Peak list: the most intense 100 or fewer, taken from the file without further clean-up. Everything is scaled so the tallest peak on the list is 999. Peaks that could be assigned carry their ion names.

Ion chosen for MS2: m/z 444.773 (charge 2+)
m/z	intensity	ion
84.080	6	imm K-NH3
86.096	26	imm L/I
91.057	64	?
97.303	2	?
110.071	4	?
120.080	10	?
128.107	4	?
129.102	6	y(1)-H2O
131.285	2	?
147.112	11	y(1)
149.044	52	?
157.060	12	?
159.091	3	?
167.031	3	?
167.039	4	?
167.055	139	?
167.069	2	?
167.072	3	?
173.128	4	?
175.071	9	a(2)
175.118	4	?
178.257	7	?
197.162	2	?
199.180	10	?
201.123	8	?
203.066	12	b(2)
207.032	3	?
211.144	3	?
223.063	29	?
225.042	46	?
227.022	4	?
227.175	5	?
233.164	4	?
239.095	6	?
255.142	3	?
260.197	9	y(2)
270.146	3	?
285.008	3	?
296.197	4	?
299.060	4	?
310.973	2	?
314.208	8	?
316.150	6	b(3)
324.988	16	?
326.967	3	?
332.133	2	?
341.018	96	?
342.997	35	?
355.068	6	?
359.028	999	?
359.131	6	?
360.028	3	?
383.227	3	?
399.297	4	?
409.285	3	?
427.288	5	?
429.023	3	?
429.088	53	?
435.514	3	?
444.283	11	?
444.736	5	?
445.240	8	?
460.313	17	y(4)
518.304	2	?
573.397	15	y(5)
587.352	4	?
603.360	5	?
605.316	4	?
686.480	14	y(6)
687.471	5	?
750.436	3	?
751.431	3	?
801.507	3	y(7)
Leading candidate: SDLISIIK, good
Mods: none; Molecular formula: C40H73N9O13; Matched intensity: 7%; Backbone bonds with an ion: 6 of 7; Order taken from the database: S5-I6

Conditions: Conditions of this sample: organism: Saccharomyces cerevisiae. Protease: trypsin. Precursors were fragmented using HCD.